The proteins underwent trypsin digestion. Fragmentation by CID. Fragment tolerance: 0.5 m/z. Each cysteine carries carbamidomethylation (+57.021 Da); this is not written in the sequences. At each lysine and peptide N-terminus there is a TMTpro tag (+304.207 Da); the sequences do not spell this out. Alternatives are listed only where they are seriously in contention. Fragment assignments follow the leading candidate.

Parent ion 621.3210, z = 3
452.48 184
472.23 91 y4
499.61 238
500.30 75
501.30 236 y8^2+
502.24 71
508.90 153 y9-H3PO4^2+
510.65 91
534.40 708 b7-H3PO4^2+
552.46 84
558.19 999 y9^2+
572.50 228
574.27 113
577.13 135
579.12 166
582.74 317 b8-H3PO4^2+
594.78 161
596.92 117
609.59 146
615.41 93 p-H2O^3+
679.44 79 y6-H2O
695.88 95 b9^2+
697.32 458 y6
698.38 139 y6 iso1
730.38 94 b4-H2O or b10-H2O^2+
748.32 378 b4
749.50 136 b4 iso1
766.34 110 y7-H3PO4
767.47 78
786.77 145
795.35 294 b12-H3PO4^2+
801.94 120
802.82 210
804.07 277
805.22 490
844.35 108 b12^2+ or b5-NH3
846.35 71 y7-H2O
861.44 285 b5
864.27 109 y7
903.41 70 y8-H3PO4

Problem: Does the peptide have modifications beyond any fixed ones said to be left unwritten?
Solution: Yes, it is modified: phosphorylation on S7.

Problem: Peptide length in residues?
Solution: Residues: 13.

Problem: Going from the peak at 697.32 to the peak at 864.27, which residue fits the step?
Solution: Here the gap is 166.95, a match for serine (S) with phosphorylation with its residue mass of 167.00.

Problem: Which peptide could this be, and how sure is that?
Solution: QSVELHS(ph)PQSLPR, 0.99

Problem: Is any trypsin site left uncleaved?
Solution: Missed sites: 0.

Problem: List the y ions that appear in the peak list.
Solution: y4, y6, y7, y8 and y9.

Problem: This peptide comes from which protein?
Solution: Aquaporin-2 (Aqp2, P56402), residues 255 to 267.